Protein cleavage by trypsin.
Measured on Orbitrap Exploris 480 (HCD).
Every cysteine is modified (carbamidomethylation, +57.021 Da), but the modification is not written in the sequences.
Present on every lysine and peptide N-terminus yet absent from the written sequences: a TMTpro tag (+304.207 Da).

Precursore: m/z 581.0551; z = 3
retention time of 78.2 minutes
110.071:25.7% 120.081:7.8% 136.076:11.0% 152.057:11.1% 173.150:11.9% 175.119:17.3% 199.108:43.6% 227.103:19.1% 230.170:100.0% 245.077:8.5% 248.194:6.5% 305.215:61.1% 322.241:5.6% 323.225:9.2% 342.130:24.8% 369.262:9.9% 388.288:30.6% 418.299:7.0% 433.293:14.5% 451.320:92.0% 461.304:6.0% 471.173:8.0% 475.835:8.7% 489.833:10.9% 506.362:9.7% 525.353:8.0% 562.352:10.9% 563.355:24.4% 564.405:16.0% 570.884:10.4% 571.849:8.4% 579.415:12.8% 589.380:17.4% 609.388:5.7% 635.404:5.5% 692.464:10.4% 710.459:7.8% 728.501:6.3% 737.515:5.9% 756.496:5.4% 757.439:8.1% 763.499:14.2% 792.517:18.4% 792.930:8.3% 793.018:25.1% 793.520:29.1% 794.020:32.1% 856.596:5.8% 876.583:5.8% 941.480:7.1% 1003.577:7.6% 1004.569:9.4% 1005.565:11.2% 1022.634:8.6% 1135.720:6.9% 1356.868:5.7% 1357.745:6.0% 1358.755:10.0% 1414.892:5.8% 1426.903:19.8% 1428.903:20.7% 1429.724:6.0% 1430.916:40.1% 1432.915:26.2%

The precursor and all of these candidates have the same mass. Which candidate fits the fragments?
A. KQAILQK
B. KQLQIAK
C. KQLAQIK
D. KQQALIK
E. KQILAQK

C, i.e. KQLAQIK.

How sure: high
Also possible: KQIAQIK (very low)
Peak identities (top candidate): cleaved tag at 305.22 | b1²⁺ at 369.26 | b2²⁺ at 433.29 | y1 at 451.32 | b3²⁺ at 489.83 | b4²⁺ at 525.35 | y2 at 564.41 | b5²⁺ at 589.38 | y3 at 692.46 | b1 at 737.52 | y4 at 763.50 | y5 at 876.58